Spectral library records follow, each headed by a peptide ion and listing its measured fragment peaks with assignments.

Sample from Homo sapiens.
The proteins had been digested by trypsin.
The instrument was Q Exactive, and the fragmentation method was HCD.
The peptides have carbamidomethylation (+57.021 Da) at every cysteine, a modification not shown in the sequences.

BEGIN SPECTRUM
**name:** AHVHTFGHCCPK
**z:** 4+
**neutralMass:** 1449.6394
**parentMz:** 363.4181
mass,RA,Annotation
110.072,999,imm(H)
120.081,180,imm(F)
129.103,295,y1-H2O
133.043,265,imm(C(cam))
136.087,101,
147.113,156,y1
166.061,165,
167.094,97,
173.603,188,
178.065,115,
181.109,135,a2
192.077,188,
209.103,385,b2
209.122,260,
209.140,207,internal HV-CO
221.129,206,
223.120,179,b4²⁺
226.155,100,y2-H2O
237.135,259,internal HV
244.166,372,y2
257.466,218,
281.146,172,
287.149,125,
308.172,198,b3
341.155,274,
341.406,161,
351.147,244,y5²⁺
356.182,109,
358.915,123,precursor-H2O⁴⁺
359.164,109,precursor-NH3⁴⁺
379.658,185,y6²⁺
404.197,133,y3
430.220,99,
453.192,191,y7²⁺
460.542,115,y11³⁺
503.717,142,y8²⁺
563.242,126,y9-H2O²⁺
564.227,415,y4
652.342,166,
758.308,217,y6
END SPECTRUM
Probability correct: 99%

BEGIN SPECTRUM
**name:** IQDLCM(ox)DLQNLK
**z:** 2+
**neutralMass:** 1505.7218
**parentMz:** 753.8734
mass,RA,Annotation
120.081,108,
129.102,162,y1-H2O
130.086,151,y1-NH3
131.118,548,
133.043,191,imm(C(cam))
136.076,145,
147.113,291,y1
199.181,87,
208.098,85,
217.234,230,
225.123,301,b2-NH3
242.150,756,b2
244.094,354,internal QD
260.197,160,y2
263.139,159,
340.151,105,b3-NH3
346.208,120,
357.176,999,b3
357.220,86,
374.240,414,y3
423.099,114,internal CM(ox)D
442.268,117,a4
470.263,143,b4
485.278,129,y4-NH3
502.298,223,y4
519.241,143,y8²⁺
615.381,241,y5
688.322,268,y11-H2O²⁺
730.413,238,y6
736.353,137,
813.446,111,y7-CH4SO
835.301,97,
877.443,302,y7
892.361,99,b7
973.475,336,y8-CH4SO
1037.481,601,y8
1086.558,151,y9-CH4SO
1150.566,239,y9
1201.591,605,y10-CH4SO
1265.586,831,y10
END SPECTRUM
Probability correct: 99%

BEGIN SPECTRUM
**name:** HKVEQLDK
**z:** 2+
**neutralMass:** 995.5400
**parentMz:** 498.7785
mass,RA,Annotation
110.072,999,imm(H)
116.071,93,
129.102,644,y1-H2O
130.086,173,y1-NH3
147.112,212,y1
158.093,91,
175.119,342,
185.165,450,
193.098,105,
213.160,324,
217.000,195,
217.028,113,
217.646,81,
226.118,191,
244.129,134,y2-H2O
248.149,189,b2-H2O
252.096,94,
262.140,312,y2
266.161,248,b2
269.124,542,
287.135,656,
342.202,112,
347.220,99,b3-H2O
357.177,113,internal VEQ
365.226,89,b3
375.226,89,y3
400.219,92,
430.247,128,y7²⁺
481.272,123,
482.262,235,
489.775,103,precursor-H2O²⁺
503.276,89,y4
622.331,84,b5
632.323,97,y5
707.421,92,a6
731.394,709,y6
735.409,96,b6
850.453,147,b7
859.478,380,y7
860.516,77,
END SPECTRUM
Probability correct: 99%